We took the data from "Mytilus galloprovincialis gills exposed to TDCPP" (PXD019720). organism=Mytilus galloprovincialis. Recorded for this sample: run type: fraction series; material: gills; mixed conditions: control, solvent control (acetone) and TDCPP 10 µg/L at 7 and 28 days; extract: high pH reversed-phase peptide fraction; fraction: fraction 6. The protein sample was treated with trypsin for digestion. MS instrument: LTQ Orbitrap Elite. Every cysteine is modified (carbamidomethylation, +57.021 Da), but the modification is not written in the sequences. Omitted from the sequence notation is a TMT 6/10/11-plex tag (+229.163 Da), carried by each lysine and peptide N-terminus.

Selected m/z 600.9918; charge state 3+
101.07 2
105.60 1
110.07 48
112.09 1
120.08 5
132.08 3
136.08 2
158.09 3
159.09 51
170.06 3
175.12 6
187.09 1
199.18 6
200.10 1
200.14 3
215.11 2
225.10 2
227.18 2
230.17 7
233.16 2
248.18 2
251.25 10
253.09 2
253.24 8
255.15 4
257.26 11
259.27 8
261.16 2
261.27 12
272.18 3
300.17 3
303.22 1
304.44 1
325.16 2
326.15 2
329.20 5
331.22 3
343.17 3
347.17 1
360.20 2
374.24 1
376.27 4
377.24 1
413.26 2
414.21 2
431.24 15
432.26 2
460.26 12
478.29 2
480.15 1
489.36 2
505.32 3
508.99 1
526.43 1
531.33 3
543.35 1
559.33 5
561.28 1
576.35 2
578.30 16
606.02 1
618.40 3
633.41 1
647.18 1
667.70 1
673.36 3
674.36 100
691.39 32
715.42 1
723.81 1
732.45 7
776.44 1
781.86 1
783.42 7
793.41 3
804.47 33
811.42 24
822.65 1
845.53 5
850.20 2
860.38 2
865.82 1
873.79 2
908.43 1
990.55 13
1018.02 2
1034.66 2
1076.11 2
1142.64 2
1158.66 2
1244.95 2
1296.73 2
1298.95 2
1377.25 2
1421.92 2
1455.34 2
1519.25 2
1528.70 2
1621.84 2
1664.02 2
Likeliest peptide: TEVDHWLLFAQGR (99%)
Elemental formula: C80[13C]4H126N21[15N]O22
Monoisotopic mass: 1799.9522 Da
Explained intensity: 73%
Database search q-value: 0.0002
Order taken from the database: Q11-G12
Marked peaks: [(101.07, "imm(Q)"), (110.07, "imm(H)"), (112.09, "imm(R-NH3)"), (120.08, "imm(F)"), (158.09, "y1-NH3"), (159.09, "imm(W)"), (175.12, "y1"), (199.18, "internal LL-CO"), (200.10, "internal AQ"), (215.11, "y2-NH3"), (225.10, "internal DH-CO"), (227.18, "internal LL"), (230.17, "intact tag"), (233.16, "internal LF-CO"), (253.09, "internal DH"), (261.16, "internal LF"), (272.18, "internal WL-CO"), (300.17, "internal WL"), (303.22, "a1"), (331.22, "b1"), (343.17, "y3-NH3"), (347.17, "internal FAQ"), (360.20, "y3"), (374.24, "internal LLF"), (413.26, "internal WLL"), (414.21, "y4-NH3"), (431.24, "y4"), (432.26, "a2"), (460.26, "b2"), (531.33, "a3"), (559.33, "b3"), (561.28, "y5-NH3"), (578.30, "y5"), (674.36, "b4"), (691.39, "y6"), (783.42, "a5"), (793.41, "b5-H2O"), (804.47, "y7"), (811.42, "b5"), (990.55, "y8")]